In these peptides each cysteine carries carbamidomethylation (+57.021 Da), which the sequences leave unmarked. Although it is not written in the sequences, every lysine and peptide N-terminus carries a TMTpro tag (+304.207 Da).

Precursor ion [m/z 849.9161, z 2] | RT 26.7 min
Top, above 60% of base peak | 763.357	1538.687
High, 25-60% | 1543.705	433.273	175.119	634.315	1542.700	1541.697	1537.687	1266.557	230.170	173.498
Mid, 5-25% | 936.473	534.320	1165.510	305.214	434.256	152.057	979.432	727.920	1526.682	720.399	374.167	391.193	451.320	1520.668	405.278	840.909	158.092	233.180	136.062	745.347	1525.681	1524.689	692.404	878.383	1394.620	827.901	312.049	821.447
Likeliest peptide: QTWTDEGSVSER (prob. 0.99)
Mods: only the fixed ones | Formula: C65[13C]7H112N18[15N]2O27 | Error: -0.3 ppm | Matched intensity: 53% | Backbone bonds with an ion: 8 of 11 | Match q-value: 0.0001 | Protein: Endoplasmic reticulum aminopeptidase 1 (Erap1, Q9JJ22) | Protein's organism: Rattus norvegicus | Measured neutral mass: 1697.818 Da
Peak labels:
mz,ion
158.092,y1-17
175.119,y1
305.214,whole tag
374.167,y3-17
391.193,y3
405.278,a1
433.273,b1
534.320,b2
634.315,y6
692.404,a3
720.399,b3
745.347,y7-18
763.357,y7
821.447,b4
840.909,prec-18(2+)
878.383,y8
936.473,b5
979.432,y9
1165.510,y10
1266.557,y11

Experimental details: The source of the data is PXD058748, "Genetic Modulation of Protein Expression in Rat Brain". Species: Rattus norvegicus. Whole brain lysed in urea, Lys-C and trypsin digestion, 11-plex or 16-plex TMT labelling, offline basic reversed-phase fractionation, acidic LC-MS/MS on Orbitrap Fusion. Sample conditions: material: whole brain. Digestion was done with trypsin. Data were collected with HCD fragmentation on Orbitrap Fusion.